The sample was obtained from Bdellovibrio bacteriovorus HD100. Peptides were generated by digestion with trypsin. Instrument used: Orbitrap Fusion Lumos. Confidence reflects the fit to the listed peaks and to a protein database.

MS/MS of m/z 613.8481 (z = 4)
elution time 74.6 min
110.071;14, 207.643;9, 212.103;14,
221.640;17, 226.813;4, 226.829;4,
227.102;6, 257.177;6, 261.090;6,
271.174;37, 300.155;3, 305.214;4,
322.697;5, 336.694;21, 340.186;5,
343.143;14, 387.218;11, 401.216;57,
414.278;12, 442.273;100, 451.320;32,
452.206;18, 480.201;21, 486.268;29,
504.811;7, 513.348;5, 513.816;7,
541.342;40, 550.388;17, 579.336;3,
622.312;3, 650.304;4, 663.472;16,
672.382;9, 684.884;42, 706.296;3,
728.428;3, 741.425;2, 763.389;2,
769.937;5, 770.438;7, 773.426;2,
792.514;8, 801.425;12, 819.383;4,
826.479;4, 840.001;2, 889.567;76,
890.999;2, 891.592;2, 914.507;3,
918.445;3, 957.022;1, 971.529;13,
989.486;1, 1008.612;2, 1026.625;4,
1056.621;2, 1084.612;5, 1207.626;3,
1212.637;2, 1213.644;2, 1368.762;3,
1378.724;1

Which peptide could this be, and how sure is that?
[TMTpro]-HVMELGIPNMHPELVK[TMTpro], probability 0.99

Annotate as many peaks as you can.
110.071 H immonium, 212.103 PN internal, 221.640 b1++, 227.102 PE internal, 261.090 ME internal, 271.174 b2++, 300.155 ELG internal, 305.214 whole tag, 336.694 b3++, 340.186 PEL internal, 343.143 PNM internal, 401.216 b4++, 414.278 a1+, 442.273 b1+, 451.320 y1+, 480.201 PNMH internal, 486.268 b6++, 504.811 y6-H2O++, 513.348 a2+, 513.816 y6++, 541.342 b2+, 550.388 y2+, 579.336 y7++, 663.472 y3+, 672.382 b3+, 684.884 y9++, 706.296 PNMHPE internal, 741.425 y10++, 769.937 y11++, 770.438 y11++ iso1, 773.426 a4+, 792.514 y4+, 801.425 b4+, 826.479 y12++, 889.567 y5+, 890.999 y13++, 914.507 b5+, 971.529 b6+, 1008.612 y6-H2O+, 1026.625 y6+, 1056.621 a7+, 1084.612 b7+, 1368.762 y9+

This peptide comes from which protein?
Ribonuclease Y 1 (rny1, Q6MNQ3), residues 307 to 322.

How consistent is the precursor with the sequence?
Since the calculated m/z is 613.8480, the error works out to +0.2 ppm.

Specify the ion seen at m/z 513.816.
The signal at m/z 513.816 corresponds to y6++, namely the last 6 residues (HPELVK), charge 2+.

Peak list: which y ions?
y1, y2, y3, y4, y5, y6, y7, y9, y10, y11, y12 and y13.